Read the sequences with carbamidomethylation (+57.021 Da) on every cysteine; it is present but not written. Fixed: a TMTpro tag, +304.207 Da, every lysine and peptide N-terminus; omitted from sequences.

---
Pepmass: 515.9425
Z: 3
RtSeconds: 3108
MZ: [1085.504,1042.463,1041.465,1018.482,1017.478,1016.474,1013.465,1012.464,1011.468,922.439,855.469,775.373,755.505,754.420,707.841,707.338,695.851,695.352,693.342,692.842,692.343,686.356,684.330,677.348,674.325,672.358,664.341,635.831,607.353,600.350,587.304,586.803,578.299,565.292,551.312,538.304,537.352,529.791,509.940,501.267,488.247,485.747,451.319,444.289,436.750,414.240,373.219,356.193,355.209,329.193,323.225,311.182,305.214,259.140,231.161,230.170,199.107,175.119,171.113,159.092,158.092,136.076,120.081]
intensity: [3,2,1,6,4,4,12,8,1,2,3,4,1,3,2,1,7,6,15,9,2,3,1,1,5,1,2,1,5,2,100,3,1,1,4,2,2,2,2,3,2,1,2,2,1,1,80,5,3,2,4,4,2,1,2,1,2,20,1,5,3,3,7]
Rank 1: RYFTWDPTR (prob. 99%)
Modifications: only the fixed ones
Share of listed intensity explained: 69%
Cleavages seen: 8 of 8
Observed mass: 1544.806 Da
Ion assignments: immonium F (120.08), immonium Y (136.08), y1-NH3 (158.09), immonium W (159.09), PT-CO internal (171.11), y1 (175.12), PT internal (199.11), b1++ (231.16), y2-NH3 (259.14), cleaved tag (305.21), y3-H2O (355.21), y3-NH3 (356.19), y3 (373.22), b4++ (436.75), y4 (488.25), precursor-H2O+++ (509.94), b5++ (529.79), b6-H2O++ (578.30), b6++ (587.30), b2-NH3 (607.35), b7++ (635.83), y5 (674.33), b8-H2O++ (677.35), b8++ (686.36), b3-NH3 (754.42), y6 (775.37), b4-NH3 (855.47), y7 (922.44), y8 (1085.50)

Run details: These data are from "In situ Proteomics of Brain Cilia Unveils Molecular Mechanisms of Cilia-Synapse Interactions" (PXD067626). The sample was taken from Mus musculus. Digested with trypsin. Tandem mass spectra were obtained by HCD.